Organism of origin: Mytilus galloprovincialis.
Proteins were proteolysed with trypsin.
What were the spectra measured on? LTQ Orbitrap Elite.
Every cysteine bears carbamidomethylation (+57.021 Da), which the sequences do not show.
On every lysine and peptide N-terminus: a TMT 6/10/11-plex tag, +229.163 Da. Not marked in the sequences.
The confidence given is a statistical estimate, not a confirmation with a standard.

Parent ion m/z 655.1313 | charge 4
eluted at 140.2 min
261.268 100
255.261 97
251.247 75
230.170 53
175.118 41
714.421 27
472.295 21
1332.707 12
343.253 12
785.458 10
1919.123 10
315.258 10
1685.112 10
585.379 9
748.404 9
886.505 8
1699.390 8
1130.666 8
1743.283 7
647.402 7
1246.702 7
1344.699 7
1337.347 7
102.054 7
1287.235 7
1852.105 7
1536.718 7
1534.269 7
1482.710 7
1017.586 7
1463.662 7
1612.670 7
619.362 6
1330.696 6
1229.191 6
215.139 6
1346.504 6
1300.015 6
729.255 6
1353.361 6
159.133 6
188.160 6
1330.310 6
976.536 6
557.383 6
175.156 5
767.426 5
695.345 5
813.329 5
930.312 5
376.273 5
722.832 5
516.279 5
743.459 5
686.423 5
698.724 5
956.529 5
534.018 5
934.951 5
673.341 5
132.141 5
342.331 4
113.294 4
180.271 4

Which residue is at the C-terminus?
Residue: arginine (R).

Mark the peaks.
102.054 Imm-E, 175.118 y1, 230.170 whole tag, 315.258 a1, 343.253 b1, 472.295 b2, 557.383 a3, 585.379 b3, 647.402 y3, 686.423 a4, 714.421 b4, 743.459 y4-NH3, 785.458 b5, 886.505 b6, 1017.586 y6, 1130.666 y7

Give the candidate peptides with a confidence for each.
IEIEATKEDLQEIKDR
Confidence: 99%
Alternatives: none found

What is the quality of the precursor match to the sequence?
By calculation the m/z is 655.1308, which means an error of +0.7 ppm.

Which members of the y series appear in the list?
y1, y3, y6 and y7.

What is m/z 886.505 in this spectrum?
The ion observed at m/z 886.505 is b6. It represents the first 6 residues (IEIEAT), charge 1+.